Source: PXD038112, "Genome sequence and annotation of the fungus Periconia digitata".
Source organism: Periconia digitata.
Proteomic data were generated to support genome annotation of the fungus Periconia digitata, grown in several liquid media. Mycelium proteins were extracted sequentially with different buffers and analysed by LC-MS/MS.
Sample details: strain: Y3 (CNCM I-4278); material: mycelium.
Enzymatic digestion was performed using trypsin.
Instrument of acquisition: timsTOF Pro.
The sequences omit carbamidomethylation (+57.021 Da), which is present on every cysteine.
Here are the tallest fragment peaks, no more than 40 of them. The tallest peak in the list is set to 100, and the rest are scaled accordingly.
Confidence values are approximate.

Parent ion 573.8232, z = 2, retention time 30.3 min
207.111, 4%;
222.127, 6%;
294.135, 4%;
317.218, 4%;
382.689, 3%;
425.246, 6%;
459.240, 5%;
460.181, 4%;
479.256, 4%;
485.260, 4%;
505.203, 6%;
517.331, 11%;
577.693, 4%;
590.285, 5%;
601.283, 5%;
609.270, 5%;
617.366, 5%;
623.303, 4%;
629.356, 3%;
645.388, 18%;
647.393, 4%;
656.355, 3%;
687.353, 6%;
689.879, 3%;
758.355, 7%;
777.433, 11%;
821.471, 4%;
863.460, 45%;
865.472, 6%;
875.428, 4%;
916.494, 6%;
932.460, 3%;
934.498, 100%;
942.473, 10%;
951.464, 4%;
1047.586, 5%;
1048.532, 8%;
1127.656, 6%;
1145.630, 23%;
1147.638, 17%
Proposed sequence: VLASMQSILGK (99%)
Calculated monoisotopic mass: 1145.6478 Da; Matched intensity: 50%; Bonds covered: 6 of 10; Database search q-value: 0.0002; From protein: pyridoxal kinase (PDIGIT_LOCUS5166, A0A9W4UCC0); Location: 323-333; Measured neutral mass: 1145.632 Da
Assignments:
317.218,y3
459.240,y9-17(2+)
517.331,y5
645.388,y6
863.460,y8
916.494,y9-18
934.498,y9
1047.586,y10